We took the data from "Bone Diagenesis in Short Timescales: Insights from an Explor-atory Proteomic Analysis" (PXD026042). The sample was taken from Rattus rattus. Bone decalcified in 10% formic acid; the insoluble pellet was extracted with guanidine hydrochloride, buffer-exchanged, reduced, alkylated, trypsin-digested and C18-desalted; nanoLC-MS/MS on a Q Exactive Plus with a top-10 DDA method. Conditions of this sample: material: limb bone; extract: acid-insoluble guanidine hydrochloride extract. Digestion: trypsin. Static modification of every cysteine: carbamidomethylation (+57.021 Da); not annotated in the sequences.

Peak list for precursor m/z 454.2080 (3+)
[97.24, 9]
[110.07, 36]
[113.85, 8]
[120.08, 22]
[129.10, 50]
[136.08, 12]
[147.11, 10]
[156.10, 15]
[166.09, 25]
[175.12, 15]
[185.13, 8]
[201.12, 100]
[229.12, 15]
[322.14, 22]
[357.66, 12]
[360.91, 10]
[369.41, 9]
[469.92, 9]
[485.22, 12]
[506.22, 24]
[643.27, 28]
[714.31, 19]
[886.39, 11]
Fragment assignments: y1 +R at 175.12; y4 +CNG at 506.22; y5 +H at 643.27; y5²⁺ at 322.14; y6 +A at 714.31; y6²⁺ at 357.66; y8 +TA at 886.39; b2 +DI at 229.12; a2 at 201.12; imm(H) at 110.07
Suggested sequence: DIVM[Oxidation]TAAHCNGR (99%)
PTMs: oxidation on M4 | Molecular formula: C53H89N19O19S2 | Error: -0.1 ppm | Backbone bonds with an ion: 6 of 11 | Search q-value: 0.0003 | Precursor neutral mass: 1359.602 Da | Order not fixed by the main ion series: D1-I2, V3-M4, T5-A6, C9-G11